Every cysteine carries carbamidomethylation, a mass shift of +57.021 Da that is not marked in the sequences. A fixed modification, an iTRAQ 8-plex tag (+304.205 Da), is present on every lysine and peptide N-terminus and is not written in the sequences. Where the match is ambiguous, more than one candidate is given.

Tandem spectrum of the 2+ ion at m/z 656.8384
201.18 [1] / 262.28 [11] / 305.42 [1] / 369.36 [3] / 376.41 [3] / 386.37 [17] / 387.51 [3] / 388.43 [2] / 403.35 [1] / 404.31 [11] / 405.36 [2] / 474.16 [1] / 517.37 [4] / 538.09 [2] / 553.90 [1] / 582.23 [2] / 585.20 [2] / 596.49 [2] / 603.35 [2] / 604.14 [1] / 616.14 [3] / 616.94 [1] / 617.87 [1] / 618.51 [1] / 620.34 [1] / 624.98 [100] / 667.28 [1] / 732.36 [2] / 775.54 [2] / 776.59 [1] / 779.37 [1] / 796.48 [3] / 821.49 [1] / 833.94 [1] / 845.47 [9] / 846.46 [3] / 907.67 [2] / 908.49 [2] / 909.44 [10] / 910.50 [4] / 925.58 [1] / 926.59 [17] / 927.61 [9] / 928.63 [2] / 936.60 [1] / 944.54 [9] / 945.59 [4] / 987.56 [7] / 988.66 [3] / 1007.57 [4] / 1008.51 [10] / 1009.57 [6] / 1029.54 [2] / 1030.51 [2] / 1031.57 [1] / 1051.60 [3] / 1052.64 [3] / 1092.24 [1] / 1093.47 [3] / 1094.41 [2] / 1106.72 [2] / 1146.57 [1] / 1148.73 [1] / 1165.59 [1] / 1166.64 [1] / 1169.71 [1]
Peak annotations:
  262.28 y2+ +SR
  796.48 y6+
  909.44 y7+ +L
  404.31 b1+ +V
  517.37 b2+ +L
  775.54 b4+ +EE
  1051.60 b6+ +M[+15.9949]E
  376.41 a1+
  405.36 b1+ M+1
  776.59 b4+ M+1
  910.50 y7+ M+1
Match: VLEEM[+15.9949]ESR (fairly high, 90%)
Calculated mass: 1311.6647 Da
Mass error: -1.9 ppm
Protein match: Protein lin-7 homolog C (Lin7c, Q792I0)
Location: 177-184
Observed mass: 1311.662 Da
Order taken from the database: M5-E6, S7-R8

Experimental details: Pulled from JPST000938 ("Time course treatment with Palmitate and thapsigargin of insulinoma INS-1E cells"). The sample originates from Rattus rattus. Conditions of this sample: material: INS-1E insulinoma cells; strain: INS-1E. Protein digestion was performed with trypsin. MS2 spectra: CID, acquired on LTQ Orbitrap Velos. MS2 resolution: low (0.5 m/z tolerance).